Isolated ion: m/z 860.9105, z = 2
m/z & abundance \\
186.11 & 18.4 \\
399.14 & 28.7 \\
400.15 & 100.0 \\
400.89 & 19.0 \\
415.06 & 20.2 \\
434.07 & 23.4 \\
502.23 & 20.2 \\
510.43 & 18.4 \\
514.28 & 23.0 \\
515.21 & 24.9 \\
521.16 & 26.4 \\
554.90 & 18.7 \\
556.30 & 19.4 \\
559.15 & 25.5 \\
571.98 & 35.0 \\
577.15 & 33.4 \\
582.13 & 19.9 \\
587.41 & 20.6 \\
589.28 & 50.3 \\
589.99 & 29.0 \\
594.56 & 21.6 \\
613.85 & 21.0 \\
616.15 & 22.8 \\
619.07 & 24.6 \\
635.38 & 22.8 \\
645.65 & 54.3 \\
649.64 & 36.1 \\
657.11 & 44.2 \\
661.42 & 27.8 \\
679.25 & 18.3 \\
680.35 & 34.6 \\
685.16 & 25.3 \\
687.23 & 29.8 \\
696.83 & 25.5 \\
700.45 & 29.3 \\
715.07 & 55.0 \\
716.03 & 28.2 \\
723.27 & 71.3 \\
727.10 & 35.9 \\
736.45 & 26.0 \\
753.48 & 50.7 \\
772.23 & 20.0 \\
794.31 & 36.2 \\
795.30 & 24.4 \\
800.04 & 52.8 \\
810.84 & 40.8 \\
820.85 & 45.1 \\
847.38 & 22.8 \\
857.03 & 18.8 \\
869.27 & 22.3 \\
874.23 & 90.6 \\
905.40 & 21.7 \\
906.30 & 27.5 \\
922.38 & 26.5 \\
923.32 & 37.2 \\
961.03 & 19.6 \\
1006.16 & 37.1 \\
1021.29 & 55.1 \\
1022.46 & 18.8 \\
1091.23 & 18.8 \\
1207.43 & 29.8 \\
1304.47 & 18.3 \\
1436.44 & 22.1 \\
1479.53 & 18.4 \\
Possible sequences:
1. QISSYGEQLEADPQR | very high
PTMs: none | Elemental formula: C72H113N21O28 | Theoretical neutral mass: 1719.8064 Da | Matched intensity: 20% | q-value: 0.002 | Protein's organism: Trichodesmium erythraeum | Observed mass: 1719.806 Da | Order not shown by the fragments: Q1-I2, S4-Y5, G6-L9, E10-A11, P13-R15
Interpreted peaks: 399.14 is b4-17 | 400.15 is y3 | 515.21 is y4 | 571.98 is y10(2+) | 619.07 is b6-17 | 696.83 is y12(2+) | 715.07 is y6 | 716.03 is y6 M+1 | 1006.16 is b9 | 1304.47 is b12-17 | 1479.53 is y13

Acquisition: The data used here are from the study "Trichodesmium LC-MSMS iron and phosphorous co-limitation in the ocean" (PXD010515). The specimen is from Trichodesmium erythraeum IMS101. The sample: strain: IMS101. Cleavage enzyme: trypsin. Spectra were acquired on Orbitrap Fusion. MS2 resolution: low (0.5 m/z tolerance).